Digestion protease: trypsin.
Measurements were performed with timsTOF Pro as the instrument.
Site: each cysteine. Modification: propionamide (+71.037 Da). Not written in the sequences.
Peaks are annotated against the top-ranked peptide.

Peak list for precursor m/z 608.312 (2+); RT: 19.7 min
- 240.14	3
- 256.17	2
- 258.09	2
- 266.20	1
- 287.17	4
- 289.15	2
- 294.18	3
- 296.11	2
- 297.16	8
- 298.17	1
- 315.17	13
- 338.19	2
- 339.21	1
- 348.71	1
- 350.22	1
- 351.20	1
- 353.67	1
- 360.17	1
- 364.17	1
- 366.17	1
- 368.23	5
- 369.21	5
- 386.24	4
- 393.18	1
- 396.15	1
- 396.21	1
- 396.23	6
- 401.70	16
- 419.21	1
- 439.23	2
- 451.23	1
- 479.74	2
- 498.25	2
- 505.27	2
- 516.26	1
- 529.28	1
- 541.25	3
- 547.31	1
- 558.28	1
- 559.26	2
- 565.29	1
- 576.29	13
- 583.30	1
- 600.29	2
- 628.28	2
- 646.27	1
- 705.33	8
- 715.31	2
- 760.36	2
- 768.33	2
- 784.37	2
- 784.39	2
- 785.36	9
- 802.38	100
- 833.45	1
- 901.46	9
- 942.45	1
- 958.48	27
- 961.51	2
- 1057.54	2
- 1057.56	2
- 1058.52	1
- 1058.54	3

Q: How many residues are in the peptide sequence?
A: 11 residues long.

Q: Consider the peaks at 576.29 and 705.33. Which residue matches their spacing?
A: Spacing 129.04 -> glutamate (E), residue mass 129.04.

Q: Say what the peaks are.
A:
  338.19 y2 +YR
  439.23 y3 +T
  576.29 y4 +H
  705.33 y5 +E
  802.38 y6 +P
  401.70 y6(2+)
  901.46 y7 +V
  451.23 y7(2+)
  958.48 y8 +G
  479.74 y8(2+)
  1057.54 y9 +V
  529.28 y9(2+)
  315.17 b4
  558.28 y4-H2O
  559.26 y4-NH3
  784.37 y6-H2O
  785.36 y6-NH3
  393.18 y6-NH3(2+)
  240.14 b3-H2O
  297.16 b4-H2O
  396.23 b5-H2O
  287.17 a4
  256.17 internal-VGV
  364.17 internal-PEH
  628.28 internal-PEHTY
  1058.54 y9 13C

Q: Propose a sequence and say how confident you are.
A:
* GTVGVPEHTYR, probability 99%

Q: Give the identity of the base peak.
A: The ion at m/z 802.38 is y6, corresponding to the last 6 residues (PEHTYR), charge 1+.

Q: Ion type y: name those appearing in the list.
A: y2, y3, y4, y5, y6, y7, y8 and y9.

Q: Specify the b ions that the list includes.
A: b4.

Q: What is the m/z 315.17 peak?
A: m/z 315.17 is b4: the first 4 residues (GTVG), charge 1+.